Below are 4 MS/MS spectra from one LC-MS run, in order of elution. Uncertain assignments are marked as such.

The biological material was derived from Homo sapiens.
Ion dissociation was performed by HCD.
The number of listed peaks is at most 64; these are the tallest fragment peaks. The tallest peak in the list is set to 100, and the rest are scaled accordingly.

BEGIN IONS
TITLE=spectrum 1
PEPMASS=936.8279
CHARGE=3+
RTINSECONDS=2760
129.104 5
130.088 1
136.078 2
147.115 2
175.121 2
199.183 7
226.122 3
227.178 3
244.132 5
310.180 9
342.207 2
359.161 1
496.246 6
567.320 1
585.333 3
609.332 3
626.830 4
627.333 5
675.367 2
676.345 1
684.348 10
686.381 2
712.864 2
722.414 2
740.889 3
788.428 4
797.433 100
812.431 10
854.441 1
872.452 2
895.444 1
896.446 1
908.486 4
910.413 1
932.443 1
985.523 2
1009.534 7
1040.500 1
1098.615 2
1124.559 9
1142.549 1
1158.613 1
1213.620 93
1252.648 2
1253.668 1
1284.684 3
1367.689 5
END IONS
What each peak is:
  147.115 y1 +K
  310.180 y2 +Y
  496.246 y4 +GE
  609.332 y5 +L
  722.414 y6 +L
  908.486 y8 +GE
  1009.534 y9 +T
  1124.559 y10 +D
  1252.648 y11 +K
  626.830 y11(2+)
  1367.689 y12 +D
  684.348 y12(2+)
  740.889 y13(2+) +L
  797.433 y14(2+) +L
  129.104 y1-H2O
  130.088 y1-NH3
  788.428 y14-H2O(2+)
  199.183 int LL-CO
  227.178 int LL
  244.132 int DK
  342.207 int LLD
  359.161 int DKD
  136.078 Y immonium
  627.333 y11(2+)+i
Rank 1: (+42.01)-TLVSSLDSTLRLLDKDTGELLGEYK (confidence 0.90)
Explained intensity: 59%; Species: Homo sapiens; Residues whose order the peaks leave open: T1-R11, G18-E19, G22-E23

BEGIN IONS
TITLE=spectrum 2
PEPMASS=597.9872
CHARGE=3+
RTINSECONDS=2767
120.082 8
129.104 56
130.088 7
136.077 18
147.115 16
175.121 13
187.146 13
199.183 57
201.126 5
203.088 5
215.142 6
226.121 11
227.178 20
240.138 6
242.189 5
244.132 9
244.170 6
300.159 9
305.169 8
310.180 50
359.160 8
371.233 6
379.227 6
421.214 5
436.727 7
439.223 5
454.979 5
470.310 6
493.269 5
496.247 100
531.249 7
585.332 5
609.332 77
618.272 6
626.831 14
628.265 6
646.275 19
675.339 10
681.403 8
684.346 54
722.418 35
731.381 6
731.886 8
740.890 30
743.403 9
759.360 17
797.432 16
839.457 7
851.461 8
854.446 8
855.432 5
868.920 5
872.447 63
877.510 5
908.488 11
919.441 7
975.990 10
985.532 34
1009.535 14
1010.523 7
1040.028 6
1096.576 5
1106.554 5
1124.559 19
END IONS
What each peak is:
  147.115 y1 +K
  310.180 y2 +Y
  439.223 y3 +E
  496.247 y4 +G
  609.332 y5 +L
  305.169 y5(2+)
  722.418 y6 +L
  851.461 y7 +E
  908.488 y8 +G
  1009.535 y9 +T
  1124.559 y10 +D
  626.831 y11(2+) +K
  684.346 y12(2+) +D
  740.890 y13(2+) +L
  797.432 y14(2+) +L
  129.104 y1-H2O
  130.088 y1-NH3
  421.214 y3-H2O
  1106.554 y10-H2O
  675.339 y12-H2O(2+)
  731.886 y13-H2O(2+)
  199.183 int LL-CO
  227.178 int LL
  244.132 int DK
  300.159 int GEL
  359.160 int DKD
  136.077 Y immonium
Rank 1: (+42.01)-RLLDKDTGELLGEYK (confidence 0.90)
Explained intensity: 65%; Species: Homo sapiens; Residues whose order the peaks leave open: none

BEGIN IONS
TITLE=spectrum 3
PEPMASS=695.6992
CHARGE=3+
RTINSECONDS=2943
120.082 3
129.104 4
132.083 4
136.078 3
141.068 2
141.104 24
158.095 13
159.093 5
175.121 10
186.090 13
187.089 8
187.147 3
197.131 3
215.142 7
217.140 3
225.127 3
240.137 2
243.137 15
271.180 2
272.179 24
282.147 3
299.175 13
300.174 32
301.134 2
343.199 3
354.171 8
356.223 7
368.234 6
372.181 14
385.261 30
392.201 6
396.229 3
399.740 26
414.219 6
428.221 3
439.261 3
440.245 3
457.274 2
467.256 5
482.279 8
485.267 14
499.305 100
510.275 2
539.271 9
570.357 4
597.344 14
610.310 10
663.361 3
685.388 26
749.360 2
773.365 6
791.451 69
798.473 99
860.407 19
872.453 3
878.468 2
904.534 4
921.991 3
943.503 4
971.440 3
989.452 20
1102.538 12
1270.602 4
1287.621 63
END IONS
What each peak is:
  392.201 y3 +NMK
  539.271 y4 +F
  610.310 y5 +A
  860.407 y7 +SY
  989.452 y8 +E
  1102.538 y9 +L
  129.104 y1-H2O
  971.440 y8-H2O
  1270.602 y11-H2O
  120.082 F immonium
  136.078 Y immonium
Rank 1: REKIAAKN(+0.98)ALESYAFNMK (confidence 0.70) / REKIAAKNALESYAFNMK picked at isotope +1 (confidence 0.15) / something else (confidence 0.15)
Species: Homo sapiens

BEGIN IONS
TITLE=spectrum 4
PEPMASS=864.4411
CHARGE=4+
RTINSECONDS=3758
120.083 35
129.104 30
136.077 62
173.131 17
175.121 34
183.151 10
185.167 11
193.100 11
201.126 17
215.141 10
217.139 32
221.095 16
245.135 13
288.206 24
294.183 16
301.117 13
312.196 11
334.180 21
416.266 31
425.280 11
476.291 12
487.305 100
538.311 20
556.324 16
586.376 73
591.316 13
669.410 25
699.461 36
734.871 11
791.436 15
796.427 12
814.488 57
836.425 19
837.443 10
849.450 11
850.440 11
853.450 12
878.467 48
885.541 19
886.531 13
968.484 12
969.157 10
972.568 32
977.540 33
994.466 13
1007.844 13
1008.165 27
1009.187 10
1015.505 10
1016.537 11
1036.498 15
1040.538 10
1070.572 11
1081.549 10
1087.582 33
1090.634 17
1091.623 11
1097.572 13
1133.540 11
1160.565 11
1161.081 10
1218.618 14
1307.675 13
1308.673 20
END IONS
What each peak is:
  175.121 y1 +R
  288.206 y2 +L
  416.266 y3 +Q
  487.305 y4 +A
  586.376 y5 +V
  699.461 y6 +L
  814.488 y7 +D
  972.568 y9 +SA
  1087.582 y10 +D
  1307.675 y12 +GY
  294.183 int LPT-H2O
  301.117 int ADN
  312.196 int LPT
  425.280 int LPTI
  136.077 Y immonium
  1308.673 y12+i
Rank 1: (+42.01)-MESYAKALRM(+15.99)LPTIIADNAGYDSADLVAQLR (confidence 0.45) / (+42.01)-M(+15.99)ESYAKALRMLPTIIADNAGYDSADLVAQLR (confidence 0.40)
Species: Homo sapiens